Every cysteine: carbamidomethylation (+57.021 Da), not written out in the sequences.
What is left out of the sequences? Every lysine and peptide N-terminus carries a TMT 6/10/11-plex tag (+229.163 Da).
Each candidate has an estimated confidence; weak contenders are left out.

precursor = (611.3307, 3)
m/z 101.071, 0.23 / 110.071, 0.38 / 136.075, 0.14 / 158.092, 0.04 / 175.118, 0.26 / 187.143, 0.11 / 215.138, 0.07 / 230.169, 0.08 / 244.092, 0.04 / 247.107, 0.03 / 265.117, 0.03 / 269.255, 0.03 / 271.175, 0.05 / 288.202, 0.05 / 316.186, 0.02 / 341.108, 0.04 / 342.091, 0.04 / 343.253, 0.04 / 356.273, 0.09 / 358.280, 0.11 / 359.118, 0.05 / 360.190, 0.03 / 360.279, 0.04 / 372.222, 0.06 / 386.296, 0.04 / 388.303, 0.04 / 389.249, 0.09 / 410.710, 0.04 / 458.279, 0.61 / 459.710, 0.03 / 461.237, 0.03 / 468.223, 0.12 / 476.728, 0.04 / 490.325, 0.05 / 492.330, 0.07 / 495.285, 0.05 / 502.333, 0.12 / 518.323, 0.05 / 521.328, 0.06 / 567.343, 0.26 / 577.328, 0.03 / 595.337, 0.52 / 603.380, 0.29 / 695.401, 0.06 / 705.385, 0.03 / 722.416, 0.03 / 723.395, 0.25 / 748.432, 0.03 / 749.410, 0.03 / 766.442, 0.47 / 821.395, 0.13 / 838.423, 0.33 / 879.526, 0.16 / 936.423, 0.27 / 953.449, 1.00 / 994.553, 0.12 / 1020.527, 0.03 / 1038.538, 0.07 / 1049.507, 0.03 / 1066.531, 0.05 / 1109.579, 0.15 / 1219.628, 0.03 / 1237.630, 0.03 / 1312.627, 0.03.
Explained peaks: y1 +R 175.118 | y2 +I 288.202 | y3 +T 389.249 | y4 +L 502.333 | y5 +T 603.380 | y6 +Y 766.442 | y7 +I 879.526 | y8 +D 994.553 | y9 +D 1109.579 | y10 +Q 1237.630 | b1 +L 343.253 | b2 +D 458.279 | b3 +H 595.337 | b4 +Q 723.395 | b5 +D 838.423 | b6 +D 953.449 | b7 +I 1066.531 | y1-NH3 158.092 | y2-NH3 271.175 | y3-NH3 372.222 | y6-H2O 748.432 | y6-NH3 749.410 | y10-H2O 1219.628 | b3-H2O 577.328 | b4-H2O 705.385 | b5-NH3 821.395 | b5-H2O^2+ 410.710 | b6-NH3 936.423 | b6-H2O^2+ 468.223 | b7-NH3 1049.507 | b9-H2O 1312.627 | a3 567.343 | a4 695.401 | a7 1038.538 | internal-TL-CO 187.143 | internal-TL 215.138 | internal-QD 244.092 | internal-YT-H2O 247.107 | internal-YT 265.117 | internal-TLT 316.186 | internal-QDD 359.118 | Imm-Q 101.071 | Imm-H 110.071 | Imm-Y 136.075 | intact tag 230.169
Assignment: LDHQDDIYTLTIR
Estimated probability: 0.99
Competing matches: none
Mods: only the fixed ones
Calculated mass: 1830.9679 Da
Stretches of unproven order: none

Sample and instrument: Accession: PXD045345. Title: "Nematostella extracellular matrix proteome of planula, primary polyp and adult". Organism: Nematostella vectensis. Protease: trypsin. Recorded on Q Exactive.